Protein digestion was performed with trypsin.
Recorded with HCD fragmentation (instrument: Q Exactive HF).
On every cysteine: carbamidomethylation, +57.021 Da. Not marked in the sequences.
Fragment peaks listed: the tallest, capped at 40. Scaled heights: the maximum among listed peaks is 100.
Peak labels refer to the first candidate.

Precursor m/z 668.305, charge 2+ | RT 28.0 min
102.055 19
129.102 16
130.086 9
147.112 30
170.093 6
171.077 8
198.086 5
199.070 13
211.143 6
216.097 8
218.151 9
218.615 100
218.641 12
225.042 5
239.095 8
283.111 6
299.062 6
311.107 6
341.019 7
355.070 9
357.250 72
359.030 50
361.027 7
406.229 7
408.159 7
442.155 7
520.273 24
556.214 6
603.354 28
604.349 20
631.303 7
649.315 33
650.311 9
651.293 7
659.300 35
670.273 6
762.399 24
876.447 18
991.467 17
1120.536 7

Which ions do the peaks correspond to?
659.300 precursor-18^2, 649.315 y6, 147.112 y1, 520.273 y5, 762.399 y7, 102.055 imm E, 876.447 y8, 991.467 y9, 129.102 y1-18, 199.070 b2-17, 218.151 y2, 130.086 y1-17, 216.097 b2, 631.303 y6-18, 406.229 y4, 442.155 b4-18, 670.273 b6-17, 198.086 b2-18

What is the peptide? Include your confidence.
QSEDNLENSTAK
Match confidence: 99%
Not ruled out: none

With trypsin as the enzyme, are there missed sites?
The peptide contains none.

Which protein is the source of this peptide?
TAR DNA-binding protein 43 (cocoon, Q9VUN2), residues 85 to 96.

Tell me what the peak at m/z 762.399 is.
m/z 762.399: y7, the last 7 residues (LENSTAK), charge 1+.